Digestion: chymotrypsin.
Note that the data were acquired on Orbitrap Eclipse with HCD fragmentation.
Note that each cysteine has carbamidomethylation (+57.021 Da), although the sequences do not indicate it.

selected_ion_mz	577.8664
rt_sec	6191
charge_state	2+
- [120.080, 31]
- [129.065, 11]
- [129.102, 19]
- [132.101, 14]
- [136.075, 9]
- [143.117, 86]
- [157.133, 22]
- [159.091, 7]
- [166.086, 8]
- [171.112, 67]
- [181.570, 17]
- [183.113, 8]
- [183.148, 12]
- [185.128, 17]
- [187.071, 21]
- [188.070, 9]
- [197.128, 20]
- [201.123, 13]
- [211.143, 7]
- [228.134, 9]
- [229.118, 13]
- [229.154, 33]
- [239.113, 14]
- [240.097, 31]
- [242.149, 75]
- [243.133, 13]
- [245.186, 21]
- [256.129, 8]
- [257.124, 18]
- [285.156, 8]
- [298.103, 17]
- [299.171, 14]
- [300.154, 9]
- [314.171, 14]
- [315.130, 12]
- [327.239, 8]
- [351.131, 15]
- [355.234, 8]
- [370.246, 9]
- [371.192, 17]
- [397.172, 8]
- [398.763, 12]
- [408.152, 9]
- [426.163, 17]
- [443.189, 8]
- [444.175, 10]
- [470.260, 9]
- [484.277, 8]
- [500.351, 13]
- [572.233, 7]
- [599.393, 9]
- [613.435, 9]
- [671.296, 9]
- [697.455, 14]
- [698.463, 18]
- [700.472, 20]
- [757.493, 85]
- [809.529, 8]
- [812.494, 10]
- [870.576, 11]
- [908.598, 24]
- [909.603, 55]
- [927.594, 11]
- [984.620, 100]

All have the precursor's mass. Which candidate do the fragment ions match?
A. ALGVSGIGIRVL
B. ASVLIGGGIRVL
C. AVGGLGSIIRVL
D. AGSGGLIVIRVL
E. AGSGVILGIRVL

C
Matched ions (b and y): 4 for A, 2 for B, 11 for C, 3 for D and 3 for E.

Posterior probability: 99%
Annotation:
y1	132.10
y4	500.35
y5	613.44
y6	700.47
y7	757.49
y8	870.58
y9	927.59
y10	984.62
b2	171.11
b3	228.13
b4	285.16
y3-NH3	370.25
a2	143.12